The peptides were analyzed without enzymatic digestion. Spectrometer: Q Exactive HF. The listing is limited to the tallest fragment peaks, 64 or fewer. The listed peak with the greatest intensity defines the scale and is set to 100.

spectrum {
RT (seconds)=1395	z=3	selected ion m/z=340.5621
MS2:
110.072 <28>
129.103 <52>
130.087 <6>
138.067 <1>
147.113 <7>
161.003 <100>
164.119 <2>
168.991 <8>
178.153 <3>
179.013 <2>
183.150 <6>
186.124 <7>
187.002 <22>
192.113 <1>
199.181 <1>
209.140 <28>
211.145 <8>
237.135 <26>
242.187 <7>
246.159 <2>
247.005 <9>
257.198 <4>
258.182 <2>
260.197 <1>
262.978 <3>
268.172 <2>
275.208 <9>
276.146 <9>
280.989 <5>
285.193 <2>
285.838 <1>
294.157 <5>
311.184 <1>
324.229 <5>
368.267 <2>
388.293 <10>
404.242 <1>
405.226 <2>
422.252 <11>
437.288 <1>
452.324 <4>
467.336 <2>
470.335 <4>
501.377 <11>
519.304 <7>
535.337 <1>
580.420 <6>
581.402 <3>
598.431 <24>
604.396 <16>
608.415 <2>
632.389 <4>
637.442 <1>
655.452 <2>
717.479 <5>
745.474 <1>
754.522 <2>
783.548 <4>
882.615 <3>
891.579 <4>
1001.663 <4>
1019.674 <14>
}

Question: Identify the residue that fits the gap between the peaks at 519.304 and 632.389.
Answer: Taking the difference yields 113.085, in agreement with leucine or isoleucine (L/I), residue mass 113.084.

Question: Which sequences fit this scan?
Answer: HVGKPLLKK
Match probability: 0.99

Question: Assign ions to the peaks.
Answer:
147.11,y1
275.21,y2
388.29,y3
501.38,y4
598.43,y5
783.55,y7
882.62,y8
237.14,b2
294.16,b3
422.25,b4
519.30,b5
632.39,b6
745.47,b7
437.29,b8(2+)
129.10,y1-18
130.09,y1-17
257.20,y2-18
258.18,y2-17
581.40,y5-17
276.15,b3-18
404.24,b4-18
405.23,b4-17
209.14,a2
604.40,a6
717.48,a7
1019.67,precursor
285.19,VGK internal
324.23,PLL internal
452.32,KPLL internal
110.07,imm. H

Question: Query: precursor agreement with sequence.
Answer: The expected m/z is 340.5623, making the error -0.7 ppm.

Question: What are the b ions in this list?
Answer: b2, b3, b4, b5, b6, b7 and b8.

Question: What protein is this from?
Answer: Protein FAM98A (FAM98A, Q8NCA5), residues 186 to 194.

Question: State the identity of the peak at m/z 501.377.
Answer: The signal at m/z 501.377 corresponds to y4, namely the last 4 residues (LLKK), charge 1+.